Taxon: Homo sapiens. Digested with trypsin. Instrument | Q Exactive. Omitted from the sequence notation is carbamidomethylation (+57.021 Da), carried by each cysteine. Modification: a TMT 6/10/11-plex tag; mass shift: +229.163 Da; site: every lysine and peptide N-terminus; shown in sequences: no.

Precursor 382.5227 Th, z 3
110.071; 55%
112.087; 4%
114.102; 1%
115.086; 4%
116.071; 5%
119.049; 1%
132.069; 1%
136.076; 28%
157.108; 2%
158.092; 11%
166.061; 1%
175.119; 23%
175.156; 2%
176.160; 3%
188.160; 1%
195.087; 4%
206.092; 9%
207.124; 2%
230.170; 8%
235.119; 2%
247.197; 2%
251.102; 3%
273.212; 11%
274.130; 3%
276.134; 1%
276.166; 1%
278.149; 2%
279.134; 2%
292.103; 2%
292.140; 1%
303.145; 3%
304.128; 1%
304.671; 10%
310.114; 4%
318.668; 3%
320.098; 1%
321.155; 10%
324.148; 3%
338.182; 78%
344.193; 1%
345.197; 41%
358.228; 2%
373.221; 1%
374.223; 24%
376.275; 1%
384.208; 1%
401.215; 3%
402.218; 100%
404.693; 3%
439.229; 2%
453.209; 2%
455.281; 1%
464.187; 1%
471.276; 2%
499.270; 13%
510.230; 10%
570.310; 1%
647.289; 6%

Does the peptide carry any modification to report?
No, there is none to report.

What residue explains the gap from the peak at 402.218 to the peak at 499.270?
Observed 97.052, residue mass 97.053, matched to proline (P).

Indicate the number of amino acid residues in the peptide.
Residues: 8.

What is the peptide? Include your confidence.
DGPHGDYR
Confidence: high
Could also be: -

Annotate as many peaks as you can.
110.071 imm. H
112.087 imm. R-NH3
136.076 imm. Y
157.108 y1-H2O
158.092 y1-NH3
175.119 y1
195.087 internal-HG
207.124 internal-PH-CO
230.170 cleaved tag
235.119 internal-PH
292.140 internal-GPH
310.114 internal-HGD
318.668 b4^2
321.155 y2-NH3
324.148 y5^2
338.182 y2
345.197 b1
374.223 a2
384.208 b2-H2O
402.218 b2
404.693 b6^2
453.209 y3
471.276 a3
499.270 b3
510.230 y4
647.289 y5